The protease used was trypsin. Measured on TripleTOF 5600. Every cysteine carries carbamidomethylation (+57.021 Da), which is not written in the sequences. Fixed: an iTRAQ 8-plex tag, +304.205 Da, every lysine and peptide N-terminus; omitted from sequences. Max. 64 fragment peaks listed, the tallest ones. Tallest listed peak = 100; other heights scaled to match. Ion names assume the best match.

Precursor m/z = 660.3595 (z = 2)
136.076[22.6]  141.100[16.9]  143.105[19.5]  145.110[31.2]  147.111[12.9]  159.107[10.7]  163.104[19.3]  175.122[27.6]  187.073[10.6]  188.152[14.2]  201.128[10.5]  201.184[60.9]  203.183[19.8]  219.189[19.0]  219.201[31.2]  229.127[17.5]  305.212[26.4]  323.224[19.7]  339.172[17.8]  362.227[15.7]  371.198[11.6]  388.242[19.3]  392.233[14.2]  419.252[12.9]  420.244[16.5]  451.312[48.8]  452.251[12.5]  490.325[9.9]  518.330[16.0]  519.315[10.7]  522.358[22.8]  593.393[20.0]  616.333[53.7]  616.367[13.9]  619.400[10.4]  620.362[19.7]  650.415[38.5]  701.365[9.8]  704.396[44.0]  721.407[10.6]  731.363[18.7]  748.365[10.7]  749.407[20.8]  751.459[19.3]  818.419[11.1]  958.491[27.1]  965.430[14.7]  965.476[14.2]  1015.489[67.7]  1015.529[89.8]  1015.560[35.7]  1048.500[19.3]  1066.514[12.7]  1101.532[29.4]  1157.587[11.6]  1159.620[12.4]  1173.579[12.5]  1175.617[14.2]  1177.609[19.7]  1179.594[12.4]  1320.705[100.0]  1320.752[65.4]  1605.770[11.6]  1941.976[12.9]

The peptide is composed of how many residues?
It has 11 residues.

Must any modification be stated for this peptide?
No, there is none to report.

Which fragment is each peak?
y(1) = 175.12 | y(6) = 616.33 | y(7) = 731.36 | y(10) = 958.49 | b(1) = 362.23 | b(2) = 419.25 | b(3) = 518.33 | b(5) = 704.40 | y(2)-NH3 = 229.13 | y(4)-NH3 = 371.20 | a(3) = 490.33 | cleaved tag = 305.21

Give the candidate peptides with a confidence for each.
GGVADVEAAAR (high)

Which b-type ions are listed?
b1, b2, b3 and b5.

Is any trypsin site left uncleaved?
None were missed.

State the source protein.
CP-type G domain-containing protein (Ahy_B09g099618, A0A444XU96), residues 405 to 415; the same sequence is also encoded elsewhere (other genes: 2).